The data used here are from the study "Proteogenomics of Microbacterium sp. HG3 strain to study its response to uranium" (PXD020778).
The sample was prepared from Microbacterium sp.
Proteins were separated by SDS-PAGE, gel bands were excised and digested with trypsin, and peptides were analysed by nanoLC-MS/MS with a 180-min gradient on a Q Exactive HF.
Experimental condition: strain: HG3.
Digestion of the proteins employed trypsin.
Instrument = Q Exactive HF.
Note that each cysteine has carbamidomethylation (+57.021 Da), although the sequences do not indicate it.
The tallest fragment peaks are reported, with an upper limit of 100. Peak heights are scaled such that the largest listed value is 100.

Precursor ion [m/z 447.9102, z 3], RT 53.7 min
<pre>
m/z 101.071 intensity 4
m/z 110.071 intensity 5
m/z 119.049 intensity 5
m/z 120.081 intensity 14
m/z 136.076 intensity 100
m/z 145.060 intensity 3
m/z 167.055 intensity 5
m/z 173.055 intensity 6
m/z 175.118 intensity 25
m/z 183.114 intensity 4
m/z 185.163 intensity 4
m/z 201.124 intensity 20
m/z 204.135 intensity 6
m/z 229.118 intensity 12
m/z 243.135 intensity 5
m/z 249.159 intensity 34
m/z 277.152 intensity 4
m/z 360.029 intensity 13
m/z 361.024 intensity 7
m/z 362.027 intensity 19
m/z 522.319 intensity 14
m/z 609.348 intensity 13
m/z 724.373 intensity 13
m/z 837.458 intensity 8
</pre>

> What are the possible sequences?
YLEVLDSPLHR
Confidence: 99%

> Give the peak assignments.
{"immonium H": 110.071, "immonium Y": 136.076, "y1": 175.118, "EV-CO internal": 201.124, "EV internal": 229.118, "LE internal": 243.135, "a2": 249.159, "b2": 277.152, "y4": 522.319, "y5": 609.348, "y6": 724.373, "y7": 837.458}

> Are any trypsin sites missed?
No site was missed.

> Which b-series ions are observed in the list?
b2.

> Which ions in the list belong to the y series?
y1, y4, y5, y6 and y7.